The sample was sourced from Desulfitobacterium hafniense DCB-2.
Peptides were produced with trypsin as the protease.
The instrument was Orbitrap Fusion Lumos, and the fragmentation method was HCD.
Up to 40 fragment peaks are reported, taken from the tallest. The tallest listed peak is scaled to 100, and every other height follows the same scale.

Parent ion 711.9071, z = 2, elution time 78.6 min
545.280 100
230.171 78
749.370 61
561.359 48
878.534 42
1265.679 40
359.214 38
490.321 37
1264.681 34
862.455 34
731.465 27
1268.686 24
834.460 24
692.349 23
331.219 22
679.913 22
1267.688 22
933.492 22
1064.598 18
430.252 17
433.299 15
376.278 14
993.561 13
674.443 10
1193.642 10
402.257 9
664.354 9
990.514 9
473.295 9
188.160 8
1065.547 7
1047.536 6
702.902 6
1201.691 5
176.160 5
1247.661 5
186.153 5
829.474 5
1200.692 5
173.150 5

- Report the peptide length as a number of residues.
  The peptide is 10 residues long.

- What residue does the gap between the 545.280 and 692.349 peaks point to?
  The observed gap, 147.069, agrees with the residue mass of phenylalanine (F), 147.068.

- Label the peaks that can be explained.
  376.278 is y1; 433.299 is y2; 490.321 is y3; 561.359 is y4; 674.443 is y5; 731.465 is y6; 878.534 is y7; 993.561 is y8; 1064.598 is y9; 359.214 is b1; 430.252 is b2; 545.280 is b3; 692.349 is b4; 749.370 is b5; 862.455 is b6; 933.492 is b7; 990.514 is b8; 1047.536 is b9; 473.295 is y3-NH3; 331.219 is a1; 402.257 is a2; 664.354 is a4; 834.460 is a6; 702.902 is prec-H2O^2+; 230.171 is intact tag

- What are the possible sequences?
  1. (+229.16)-EADFGIAGGK(+229.16) (0.99)